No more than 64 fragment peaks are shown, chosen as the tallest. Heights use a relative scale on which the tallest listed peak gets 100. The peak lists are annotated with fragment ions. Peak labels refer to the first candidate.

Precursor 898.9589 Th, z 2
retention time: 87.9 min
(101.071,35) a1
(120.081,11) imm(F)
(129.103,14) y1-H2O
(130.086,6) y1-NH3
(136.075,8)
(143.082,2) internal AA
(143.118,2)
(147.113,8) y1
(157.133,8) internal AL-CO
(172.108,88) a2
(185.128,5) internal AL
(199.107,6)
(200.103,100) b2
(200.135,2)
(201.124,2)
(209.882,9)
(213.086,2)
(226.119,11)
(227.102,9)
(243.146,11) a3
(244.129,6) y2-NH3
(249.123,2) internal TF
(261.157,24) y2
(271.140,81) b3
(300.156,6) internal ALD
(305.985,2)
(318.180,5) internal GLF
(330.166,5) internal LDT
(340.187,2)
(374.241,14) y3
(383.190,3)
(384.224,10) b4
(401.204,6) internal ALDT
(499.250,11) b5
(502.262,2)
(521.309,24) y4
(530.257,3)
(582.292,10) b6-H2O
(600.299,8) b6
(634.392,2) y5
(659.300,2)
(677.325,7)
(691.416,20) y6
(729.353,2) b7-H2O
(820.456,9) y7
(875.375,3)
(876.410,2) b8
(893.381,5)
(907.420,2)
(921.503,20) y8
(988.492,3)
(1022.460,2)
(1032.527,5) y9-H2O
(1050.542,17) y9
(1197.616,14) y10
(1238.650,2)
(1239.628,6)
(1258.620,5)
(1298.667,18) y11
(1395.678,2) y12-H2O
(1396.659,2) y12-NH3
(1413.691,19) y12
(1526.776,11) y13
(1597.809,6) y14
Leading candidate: (+57.02)-AAALDTFETEGLFLNK
Reliability: fair, 70%
Competing matches: none found
Observed mass: 1795.903 Da

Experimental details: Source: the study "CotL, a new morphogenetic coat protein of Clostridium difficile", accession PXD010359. Sampled organism(s): Clostridioides difficile 630. Sample conditions: strain: 630; material: spores; extract: total spore proteins, urea 8 M. Proteolysis: trypsin. For these measurements the instrument was Q Exactive HF and fragmentation was done by HCD.